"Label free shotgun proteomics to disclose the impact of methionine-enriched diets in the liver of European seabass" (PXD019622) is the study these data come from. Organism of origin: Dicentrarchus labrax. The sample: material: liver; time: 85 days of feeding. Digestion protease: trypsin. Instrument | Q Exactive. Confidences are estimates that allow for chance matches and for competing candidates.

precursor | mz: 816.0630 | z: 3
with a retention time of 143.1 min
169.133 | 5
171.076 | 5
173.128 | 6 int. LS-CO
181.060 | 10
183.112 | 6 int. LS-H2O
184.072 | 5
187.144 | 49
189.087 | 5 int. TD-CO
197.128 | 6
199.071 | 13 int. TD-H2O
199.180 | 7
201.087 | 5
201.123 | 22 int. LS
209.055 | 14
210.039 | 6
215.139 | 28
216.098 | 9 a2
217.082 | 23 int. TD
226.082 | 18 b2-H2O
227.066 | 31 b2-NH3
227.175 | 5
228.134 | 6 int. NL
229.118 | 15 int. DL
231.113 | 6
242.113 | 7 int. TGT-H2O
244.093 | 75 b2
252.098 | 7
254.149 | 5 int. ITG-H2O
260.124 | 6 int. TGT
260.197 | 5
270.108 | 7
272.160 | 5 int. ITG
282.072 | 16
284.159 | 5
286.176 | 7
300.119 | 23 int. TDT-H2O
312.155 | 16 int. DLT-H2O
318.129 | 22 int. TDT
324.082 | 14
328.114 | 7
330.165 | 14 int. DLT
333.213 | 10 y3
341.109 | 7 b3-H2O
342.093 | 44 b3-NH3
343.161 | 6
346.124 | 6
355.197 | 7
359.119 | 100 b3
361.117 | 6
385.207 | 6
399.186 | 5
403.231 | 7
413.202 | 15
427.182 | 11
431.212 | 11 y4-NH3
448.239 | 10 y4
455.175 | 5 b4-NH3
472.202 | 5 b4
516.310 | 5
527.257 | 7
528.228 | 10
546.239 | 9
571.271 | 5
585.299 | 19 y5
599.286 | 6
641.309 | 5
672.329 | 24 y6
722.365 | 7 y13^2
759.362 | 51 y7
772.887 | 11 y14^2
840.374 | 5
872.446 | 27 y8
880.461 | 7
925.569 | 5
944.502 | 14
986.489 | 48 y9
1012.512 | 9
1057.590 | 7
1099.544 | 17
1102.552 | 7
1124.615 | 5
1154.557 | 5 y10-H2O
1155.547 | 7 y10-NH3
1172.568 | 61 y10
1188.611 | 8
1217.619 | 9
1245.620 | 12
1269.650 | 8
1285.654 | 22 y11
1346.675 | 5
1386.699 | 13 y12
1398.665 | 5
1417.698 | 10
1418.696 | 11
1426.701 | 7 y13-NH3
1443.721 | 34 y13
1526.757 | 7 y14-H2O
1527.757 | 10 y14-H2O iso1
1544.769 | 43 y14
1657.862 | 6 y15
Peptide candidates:
1. DQDLTDTITGTLWNLSSHDSVK (very strong, 99%)
Formula: C104H164N28O40 | Calculated mass: 2445.1660 Da | Precursor error: +0.5 ppm | Cleavages seen: 16 of 21 | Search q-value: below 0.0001 | Measured neutral mass: 2445.167 Da | Residues whose order the peaks leave open: D1-Q2, T5-T7, S20-K22
Apparently also in the isolation window: TIAEC(cam)LADELINAAK [z=2] - b2 215.139, b3 286.176, y4 403.231, y5 516.310, y9 944.502, y10 1057.590, y11 1217.619, y13 1417.698